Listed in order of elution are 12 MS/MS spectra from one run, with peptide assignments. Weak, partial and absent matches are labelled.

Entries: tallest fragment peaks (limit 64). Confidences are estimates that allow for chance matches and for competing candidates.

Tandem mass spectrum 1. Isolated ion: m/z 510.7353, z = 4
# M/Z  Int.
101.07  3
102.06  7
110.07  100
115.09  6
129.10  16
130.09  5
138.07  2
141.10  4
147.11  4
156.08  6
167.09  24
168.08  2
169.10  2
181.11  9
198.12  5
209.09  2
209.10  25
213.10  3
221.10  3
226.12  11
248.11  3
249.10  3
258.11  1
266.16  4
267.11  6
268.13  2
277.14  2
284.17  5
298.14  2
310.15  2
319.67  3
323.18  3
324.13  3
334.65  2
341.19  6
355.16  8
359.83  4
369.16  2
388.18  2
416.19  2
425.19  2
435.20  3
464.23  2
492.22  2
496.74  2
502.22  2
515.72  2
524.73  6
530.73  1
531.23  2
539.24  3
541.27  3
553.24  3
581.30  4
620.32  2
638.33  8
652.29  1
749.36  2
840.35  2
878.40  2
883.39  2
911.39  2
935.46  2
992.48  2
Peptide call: HATKDDNEHPQEPAEH[Carbamidomethyl]K, 55%; alternatively HATKDDNEHPQEPAE[Carbamidomethyl]HK, 15%; alternatively none of these, 30%
Localization is not certain.
Assignments (first sequence): y1 (147.11), y2 (341.19), y4 (541.27), y5 (638.33), y5++ (319.67), y8 (992.48), y8++ (496.74), b2 (209.10), b3 (310.15), b5++ (277.14), b6++ (334.65), b8 (911.39), b9++ (524.73), b11+++ (425.19), y1-H2O (129.10), y1-NH3 (130.09), y2-H2O (323.18), y5-H2O (620.32), y6-H2O (749.36), y7-NH3 (878.40), b5-H2O++ (268.13), b9-H2O++ (515.72), a2 (181.11), a8 (883.39), int(PA-CO) (141.10), int(PA) (169.10), int(PQ-CO) (198.12), int(PQ) (226.12), int(EH-H2O) (249.10), int(QE) (258.11), int(EH) (267.11), int(EPA) (298.14), int(EH[Carbamidomethyl]) (324.13), int(PQE) (355.16), int(EHPQ) (492.22), int(PQEPAE) (652.29), imm Q (101.07), imm E (102.06), imm H (110.07)

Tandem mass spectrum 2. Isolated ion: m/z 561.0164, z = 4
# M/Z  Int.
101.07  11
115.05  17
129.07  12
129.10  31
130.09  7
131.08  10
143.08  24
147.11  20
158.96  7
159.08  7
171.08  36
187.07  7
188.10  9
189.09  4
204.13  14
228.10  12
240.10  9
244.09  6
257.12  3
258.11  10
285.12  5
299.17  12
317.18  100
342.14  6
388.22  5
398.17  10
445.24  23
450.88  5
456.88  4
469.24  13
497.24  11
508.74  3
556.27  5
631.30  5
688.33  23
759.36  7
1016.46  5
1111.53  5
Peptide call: GGP[Oxidation]GGP[Oxidation]GVKGDKGEP[Oxidation]GSAGADGAP[Oxidation]GK, 70%; alternatively none of these, 30%
Assignments: y1 (147.11), y2 (204.13), y3 (317.18), y4 (388.22), y5 (445.24), y7 (631.30), y8 (688.33), y9 (759.36), y12 (1016.46), y12++ (508.74), b2 (115.05), b3 (228.10), b4 (285.12), b5 (342.14), y1-H2O (129.10), y1-NH3 (130.09), y3-H2O (299.17), a4 (257.12), int(AG-CO) (101.07), int(AG) (129.07), int(SA-CO) (131.08), int(GP[Oxidation]-CO) (143.08), int(SA) (159.08), int(GP[Oxidation]) (171.08), int(GE) (187.07), int(P[Oxidation]GS-H2O) (240.10), int(GAD) (244.09), int(P[Oxidation]GS) (258.11), int(P[Oxidation]GGP[Oxidation]G) (398.17), int(P[Oxidation]GGP[Oxidation]GV) (497.24)

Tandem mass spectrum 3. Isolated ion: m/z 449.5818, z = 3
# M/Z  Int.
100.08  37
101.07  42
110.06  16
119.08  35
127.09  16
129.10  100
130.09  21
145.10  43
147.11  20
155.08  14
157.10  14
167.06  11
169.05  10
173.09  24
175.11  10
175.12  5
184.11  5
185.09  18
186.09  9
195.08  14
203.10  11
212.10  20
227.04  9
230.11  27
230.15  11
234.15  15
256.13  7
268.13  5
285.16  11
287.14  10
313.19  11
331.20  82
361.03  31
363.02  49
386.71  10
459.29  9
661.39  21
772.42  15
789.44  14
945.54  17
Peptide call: ATTQGVQTTKPSK, 99%
Backbone bonds with an ion: 8 of 12
Assignments: y1 (147.11), y2 (234.15), y3 (331.20), y4 (459.29), y4++ (230.15), y6 (661.39), y7 (789.44), y9 (945.54), b2 (173.09), y1-H2O (129.10), y1-NH3 (130.09), y3-H2O (313.19), y3-H2O++ (157.10), y7-NH3 (772.42), y7-NH3++ (386.71), b2-H2O (155.08), b3-H2O (256.13), a2 (145.10), int(TT-CO) (175.11), int(PS) (185.09), int(QG) (186.09), int(TT) (203.10), int(TQ-H2O) (212.10), int(TQ) (230.11), int(QGV) (285.16), int(TQG) (287.14), imm Q (101.07)

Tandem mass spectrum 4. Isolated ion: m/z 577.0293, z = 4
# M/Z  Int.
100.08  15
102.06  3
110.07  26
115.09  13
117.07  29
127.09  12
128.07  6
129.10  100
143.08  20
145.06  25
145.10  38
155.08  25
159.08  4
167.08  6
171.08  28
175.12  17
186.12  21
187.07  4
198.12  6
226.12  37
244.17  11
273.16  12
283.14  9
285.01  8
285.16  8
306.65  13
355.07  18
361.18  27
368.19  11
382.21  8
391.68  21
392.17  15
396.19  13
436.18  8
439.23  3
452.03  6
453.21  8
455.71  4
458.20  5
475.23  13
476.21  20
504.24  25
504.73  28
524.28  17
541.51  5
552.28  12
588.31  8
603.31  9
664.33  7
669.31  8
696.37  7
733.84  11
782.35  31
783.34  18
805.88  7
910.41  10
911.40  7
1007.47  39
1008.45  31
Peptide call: GSP[Oxidation]GP[Oxidation]QGVKGESGKPGAP[Oxidation]GHNGER, 35%; alternatively none of these, 65%
Assignments: y1 (175.12), y3 (361.18), y4 (475.23), y5++ (306.65), y6 (669.31), y7 (782.35), y7++ (391.68), y9 (910.41), y9++ (455.71), y10 (1007.47), y10++ (504.24), y20+++ (664.33), b2 (145.06), y4-NH3 (458.20), a2 (117.07), int(PGA) (226.12), int(SGK) (273.16), int(QGV) (285.16), int(PGAP[Oxidation]G) (396.19), imm E (102.06), imm H (110.07)

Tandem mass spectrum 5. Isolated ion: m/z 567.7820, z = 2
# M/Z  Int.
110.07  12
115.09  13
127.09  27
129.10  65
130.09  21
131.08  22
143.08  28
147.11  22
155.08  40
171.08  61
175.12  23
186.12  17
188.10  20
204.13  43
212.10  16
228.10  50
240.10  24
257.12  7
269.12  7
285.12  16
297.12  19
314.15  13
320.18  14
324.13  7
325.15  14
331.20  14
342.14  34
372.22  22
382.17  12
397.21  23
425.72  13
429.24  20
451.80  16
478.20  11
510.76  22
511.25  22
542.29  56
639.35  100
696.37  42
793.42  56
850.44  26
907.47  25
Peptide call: GGP[Oxidation]GGPGPP[Oxidation]GPAGK, 75%; alternatively none of these, 25%
Assignments: y1 (147.11), y2 (204.13), y4 (372.22), y5 (429.24), y6 (542.29), y7 (639.35), y7++ (320.18), y8 (696.37), y9 (793.42), y9++ (397.21), y10 (850.44), y10++ (425.72), y11 (907.47), y12++ (510.76), b3 (228.10), b4 (285.12), b5 (342.14), y1-H2O (129.10), y1-NH3 (130.09), y2-H2O (186.12), b5-H2O (324.13), b7-H2O (478.20), a4 (257.12), a5 (314.15), int(GP-CO) (127.09), int(GP[Oxidation]-CO) (143.08), int(GP) (155.08), int(GP[Oxidation]) (171.08), int(GGP) (212.10), int(GGPG) (269.12), int(P[Oxidation]GGP) (325.15), int(P[Oxidation]GGPG) (382.17)

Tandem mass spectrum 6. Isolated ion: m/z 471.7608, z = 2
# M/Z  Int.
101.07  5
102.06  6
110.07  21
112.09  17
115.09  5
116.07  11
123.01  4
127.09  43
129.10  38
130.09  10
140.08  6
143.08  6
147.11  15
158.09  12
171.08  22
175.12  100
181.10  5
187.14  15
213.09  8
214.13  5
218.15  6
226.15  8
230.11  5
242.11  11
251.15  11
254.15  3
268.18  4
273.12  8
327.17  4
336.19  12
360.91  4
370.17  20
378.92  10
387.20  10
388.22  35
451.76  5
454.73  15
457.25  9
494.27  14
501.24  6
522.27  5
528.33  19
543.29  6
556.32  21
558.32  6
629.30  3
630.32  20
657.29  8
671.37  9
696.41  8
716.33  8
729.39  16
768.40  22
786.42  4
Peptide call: [Carbamidomethyl]-RVSGVPDR, 85%; alternatively none of these, 15%
Backbone bonds with an ion: 6 of 7
Assignments: y1 (175.12), y3 (387.20), y5 (543.29), y6 (630.32), y7 (729.39), b1 (214.13), b4 (457.25), b5 (556.32), b7 (768.40), y1-NH3 (158.09), y2-NH3 (273.12), y3-NH3 (370.17), a5 (528.33), int(GVP) (254.15), imm R-NH3 (112.09)

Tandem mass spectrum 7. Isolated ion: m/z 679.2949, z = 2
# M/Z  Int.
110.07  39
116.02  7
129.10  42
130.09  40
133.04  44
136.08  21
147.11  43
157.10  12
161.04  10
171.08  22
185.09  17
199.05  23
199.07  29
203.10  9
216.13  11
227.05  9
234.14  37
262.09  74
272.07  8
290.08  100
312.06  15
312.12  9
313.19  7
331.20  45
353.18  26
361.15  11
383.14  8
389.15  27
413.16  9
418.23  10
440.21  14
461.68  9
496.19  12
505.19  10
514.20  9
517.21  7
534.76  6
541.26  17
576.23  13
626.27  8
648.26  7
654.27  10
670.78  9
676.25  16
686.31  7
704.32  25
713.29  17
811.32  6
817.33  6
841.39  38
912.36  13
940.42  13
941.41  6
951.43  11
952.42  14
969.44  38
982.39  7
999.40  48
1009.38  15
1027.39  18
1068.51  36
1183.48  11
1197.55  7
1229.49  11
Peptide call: no confident match

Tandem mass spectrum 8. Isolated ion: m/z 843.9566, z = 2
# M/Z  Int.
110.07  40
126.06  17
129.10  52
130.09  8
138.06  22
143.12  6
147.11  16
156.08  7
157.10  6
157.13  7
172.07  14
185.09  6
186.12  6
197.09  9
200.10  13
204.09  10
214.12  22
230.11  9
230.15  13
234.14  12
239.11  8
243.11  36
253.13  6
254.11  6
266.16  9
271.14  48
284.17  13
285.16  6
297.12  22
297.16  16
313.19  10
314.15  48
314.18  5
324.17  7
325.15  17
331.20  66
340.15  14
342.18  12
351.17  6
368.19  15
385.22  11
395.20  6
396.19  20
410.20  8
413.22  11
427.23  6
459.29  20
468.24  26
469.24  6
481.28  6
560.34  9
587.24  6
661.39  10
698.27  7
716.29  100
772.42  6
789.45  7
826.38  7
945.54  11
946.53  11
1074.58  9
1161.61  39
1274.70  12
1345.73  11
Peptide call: VNGAAISQ[Deamidated]GVQTTKPSK, 95%
Backbone bonds with an ion: 14 of 16
Assignments: y1 (147.11), y2 (234.14), y3 (331.20), y4 (459.29), y5 (560.34), y6 (661.39), y7 (789.45), y9 (945.54), y10 (1074.58), y11 (1161.61), y12 (1274.70), y13 (1345.73), b2 (214.12), b3 (271.14), b4 (342.18), b5 (413.22), y1-H2O (129.10), y1-NH3 (130.09), y3-H2O (313.19), y7-NH3 (772.42), b2-NH3 (197.09), b3-H2O (253.13), b3-NH3 (254.11), b4-H2O (324.17), b4-NH3 (325.15), b5-H2O (395.20), b5-NH3 (396.19), a2 (186.12), a4 (314.18), a5 (385.22), int(GV) (157.10), int(NG) (172.07), int(PS) (185.09), int(GAA) (200.10), int(QT) (230.11), int(TK) (230.15), int(NGA) (243.11), int(GVQ) (285.16), int(NGAA) (314.15)

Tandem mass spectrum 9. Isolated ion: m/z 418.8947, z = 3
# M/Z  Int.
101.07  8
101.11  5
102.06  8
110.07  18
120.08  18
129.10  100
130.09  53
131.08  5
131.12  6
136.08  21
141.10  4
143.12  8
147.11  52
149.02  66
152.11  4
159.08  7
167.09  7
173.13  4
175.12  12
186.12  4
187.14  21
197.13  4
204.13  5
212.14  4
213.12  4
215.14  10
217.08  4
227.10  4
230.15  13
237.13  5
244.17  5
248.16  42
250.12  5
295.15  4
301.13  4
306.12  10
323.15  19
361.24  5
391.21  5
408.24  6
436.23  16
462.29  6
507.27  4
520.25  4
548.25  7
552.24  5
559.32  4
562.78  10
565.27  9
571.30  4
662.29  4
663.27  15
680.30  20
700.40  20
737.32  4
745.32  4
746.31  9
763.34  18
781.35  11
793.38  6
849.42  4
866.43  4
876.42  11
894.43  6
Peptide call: LQH[Carbamidomethyl]LEDTLTK, 65%; alternatively [Carbamidomethyl]-LQHLEDTLTK, 10%; alternatively none of these, 25%
Localization is not certain.
Assignments (first sequence): y1 (147.11), y2 (248.16), y3 (361.24), y4 (462.29), y8++ (507.27), y9++ (571.30), b3 (436.23), b6 (793.38), b7 (894.43), y1-H2O (129.10), y1-NH3 (130.09), y2-H2O (230.15), y9-NH3++ (562.78), b7-H2O (876.42), a3 (408.24), a7 (866.43), int(H[Carbamidomethyl]LED) (552.24), int(QH[Carbamidomethyl]LE) (565.27), imm Q (101.07), imm K (101.11), imm E (102.06), imm H (110.07)

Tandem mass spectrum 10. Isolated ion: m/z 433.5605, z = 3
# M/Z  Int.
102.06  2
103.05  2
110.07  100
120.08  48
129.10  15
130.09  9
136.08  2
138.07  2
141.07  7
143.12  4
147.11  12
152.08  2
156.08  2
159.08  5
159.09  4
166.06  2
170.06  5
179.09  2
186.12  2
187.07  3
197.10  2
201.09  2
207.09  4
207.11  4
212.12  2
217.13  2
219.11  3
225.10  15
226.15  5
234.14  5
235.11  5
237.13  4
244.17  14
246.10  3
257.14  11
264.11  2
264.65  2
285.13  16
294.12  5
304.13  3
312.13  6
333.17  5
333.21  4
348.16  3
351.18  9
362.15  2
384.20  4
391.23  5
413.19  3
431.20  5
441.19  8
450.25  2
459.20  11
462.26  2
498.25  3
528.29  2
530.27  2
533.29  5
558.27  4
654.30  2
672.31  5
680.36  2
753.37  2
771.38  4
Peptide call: HSSFVNVHFPK, 75%; alternatively none of these, 25%
Assignments: y1 (147.11), y2 (244.17), y3 (391.23), y4 (528.29), y4++ (264.65), b2 (225.10), b3 (312.13), b4 (459.20), b5 (558.27), b6 (672.31), b7 (771.38), y1-H2O (129.10), y1-NH3 (130.09), y2-H2O (226.15), b2-H2O (207.09), b3-H2O (294.12), b4-H2O (441.19), b6-H2O (654.30), b7-H2O (753.37), a2 (197.10), a4 (431.20), a5 (530.27), int(SF-CO) (207.11), int(SF) (235.11), int(VH) (237.13), int(HF-CO) (257.14), int(HF) (285.13), int(NVH) (351.18), int(VHF) (384.20), int(VNVH) (450.25), int(NVHF) (498.25), imm H (110.07), imm F (120.08)

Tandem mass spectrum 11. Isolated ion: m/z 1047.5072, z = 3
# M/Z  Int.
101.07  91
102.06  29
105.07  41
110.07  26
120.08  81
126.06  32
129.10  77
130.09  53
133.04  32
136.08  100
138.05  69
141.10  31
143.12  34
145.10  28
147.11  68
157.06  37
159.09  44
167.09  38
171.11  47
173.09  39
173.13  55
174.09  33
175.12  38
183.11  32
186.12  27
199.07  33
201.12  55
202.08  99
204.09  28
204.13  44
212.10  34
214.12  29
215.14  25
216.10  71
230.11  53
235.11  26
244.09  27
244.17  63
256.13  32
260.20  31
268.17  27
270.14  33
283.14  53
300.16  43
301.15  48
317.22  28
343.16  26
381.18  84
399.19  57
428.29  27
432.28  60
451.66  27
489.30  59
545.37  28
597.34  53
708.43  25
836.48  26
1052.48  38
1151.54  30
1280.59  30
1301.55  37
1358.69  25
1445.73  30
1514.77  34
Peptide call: NSVNELSH[Carbamidomethyl]NVESISQSSSSNFQYITALK, 30%; alternatively NSVNE[Carbamidomethyl]LSHNVESISQSSSSNFQYITALK, 10%; alternatively none of these, 60%
Localization is not certain.
Assignments (first sequence): y1 (147.11), y2 (260.20), y4 (432.28), y5 (545.37), y6 (708.43), y7 (836.48), y12 (1358.69), y13 (1445.73), b2 (202.08), b3 (301.15), b9 (1052.48), b10 (1151.54), b11 (1280.59), y1-H2O (129.10), y1-NH3 (130.09), b3-H2O (283.14), a2 (174.09), int(VNE) (343.16), imm Q (101.07), imm E (102.06), imm H (110.07), imm F (120.08), imm Y (136.08)

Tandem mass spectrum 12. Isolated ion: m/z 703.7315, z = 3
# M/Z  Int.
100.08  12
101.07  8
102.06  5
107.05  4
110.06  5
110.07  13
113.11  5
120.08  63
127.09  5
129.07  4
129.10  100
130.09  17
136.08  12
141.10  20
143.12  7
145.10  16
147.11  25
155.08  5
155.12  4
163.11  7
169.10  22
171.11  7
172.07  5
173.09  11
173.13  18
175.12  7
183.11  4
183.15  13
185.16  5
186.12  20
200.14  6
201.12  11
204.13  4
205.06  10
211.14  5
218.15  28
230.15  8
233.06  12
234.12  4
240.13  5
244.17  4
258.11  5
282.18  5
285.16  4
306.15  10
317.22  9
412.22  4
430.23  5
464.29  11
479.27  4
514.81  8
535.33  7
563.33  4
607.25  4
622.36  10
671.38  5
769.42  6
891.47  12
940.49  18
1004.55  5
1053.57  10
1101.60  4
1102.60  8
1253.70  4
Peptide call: ATKEQLK[Carbamidomethyl]TVLGNFSAFVAK, 75%; alternatively none of these, 25%
Assignments: y1 (147.11), y2 (218.15), y3 (317.22), y4 (464.29), y5 (535.33), y6 (622.36), y7 (769.42), y9 (940.49), y10 (1053.57), y12 (1253.70), b2 (173.09), b4 (430.23), b6 (671.38), b8++ (479.27), y1-H2O (129.10), y1-NH3 (130.09), y2-H2O (200.14), y2-NH3 (201.12), b2-H2O (155.08), b4-H2O (412.22), a2 (145.10), int(LGN) (285.16), int(FSA) (306.15), imm Q (101.07), imm E (102.06), imm F (120.08)

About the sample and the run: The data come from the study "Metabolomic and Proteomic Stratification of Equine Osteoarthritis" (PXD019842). The sample was sourced from Equus caballus. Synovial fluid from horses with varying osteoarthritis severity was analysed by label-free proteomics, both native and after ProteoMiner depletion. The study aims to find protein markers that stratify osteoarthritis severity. Experimental condition: material: synovial fluid; extract: native (no depletion). Peptides were produced with trypsin as the protease. Instrument: Q Exactive.